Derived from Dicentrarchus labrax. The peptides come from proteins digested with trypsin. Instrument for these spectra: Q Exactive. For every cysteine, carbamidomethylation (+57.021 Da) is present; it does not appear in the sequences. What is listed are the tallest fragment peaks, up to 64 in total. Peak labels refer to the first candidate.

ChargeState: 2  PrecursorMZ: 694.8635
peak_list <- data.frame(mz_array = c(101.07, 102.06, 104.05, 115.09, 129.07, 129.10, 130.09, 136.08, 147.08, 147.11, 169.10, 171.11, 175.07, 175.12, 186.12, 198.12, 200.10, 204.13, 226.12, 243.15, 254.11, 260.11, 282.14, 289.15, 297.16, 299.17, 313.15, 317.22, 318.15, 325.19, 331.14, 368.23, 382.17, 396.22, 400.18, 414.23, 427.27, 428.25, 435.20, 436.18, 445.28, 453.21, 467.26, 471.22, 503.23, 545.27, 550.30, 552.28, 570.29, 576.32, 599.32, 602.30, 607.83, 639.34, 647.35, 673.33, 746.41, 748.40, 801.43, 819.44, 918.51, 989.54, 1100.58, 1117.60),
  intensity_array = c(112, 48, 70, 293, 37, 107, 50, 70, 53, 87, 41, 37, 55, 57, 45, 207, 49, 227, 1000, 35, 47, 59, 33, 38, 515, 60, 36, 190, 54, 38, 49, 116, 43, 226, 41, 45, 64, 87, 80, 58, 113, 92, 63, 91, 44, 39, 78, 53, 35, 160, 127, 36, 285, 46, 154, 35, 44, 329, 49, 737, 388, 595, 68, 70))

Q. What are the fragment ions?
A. 147.11 is y(1)+, 204.13 is y(2)+, 317.22 is y(3)+, 445.28 is y(4)+, 576.32 is y(5)+, 647.35 is y(6)+, 748.40 is y(7)+, 819.44 is y(8)+, 918.51 is y(9)+, 989.54 is y(10)+, 1117.60 is y(11)+, 607.83 is y(12)++, 175.07 is b(2)+, 400.18 is b(4)+, 471.22 is b(5)+, 570.29 is b(6)+, 129.10 is y(1)-H2O+, 130.09 is y(1)-NH3+, 186.12 is y(2)-H2O+, 427.27 is y(4)-H2O+, 428.25 is y(4)-NH3+, 801.43 is y(8)-H2O+, 1100.58 is y(11)-NH3+, 550.30 is y(11)-H2O++, 599.32 is y(12)-NH3++, 254.11 is b(3)-H2O+, 382.17 is b(4)-H2O+, 453.21 is b(5)-H2O+, 552.28 is b(6)-H2O+, 147.08 is a(2)+, 171.11 is internal AV, 198.12 is internal PQ-CO, 200.10 is internal QA, 226.12 is internal PQ, 260.11 is internal MQ, 297.16 is internal PQA, 299.17 is internal QAV, 313.15 is internal SPQ, 331.14 is internal AMQ, 396.22 is internal PQAV, 467.26 is internal PQAVA, 101.07 is imm Q, 104.05 is imm M

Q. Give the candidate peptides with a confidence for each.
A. SSPQAVATAMQLGK (prob. 99%)

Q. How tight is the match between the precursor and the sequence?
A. The expected m/z is 694.8638, making the error -0.4 ppm.

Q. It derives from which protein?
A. Peroxisomal bifunctional enzyme (ehhadh, A0A8C4NT06), residues 447 to 460.

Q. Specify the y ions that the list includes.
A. y1, y2, y3, y4, y5, y6, y7, y8, y9, y10, y11 and y12.

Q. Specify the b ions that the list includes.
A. b2, b4, b5 and b6.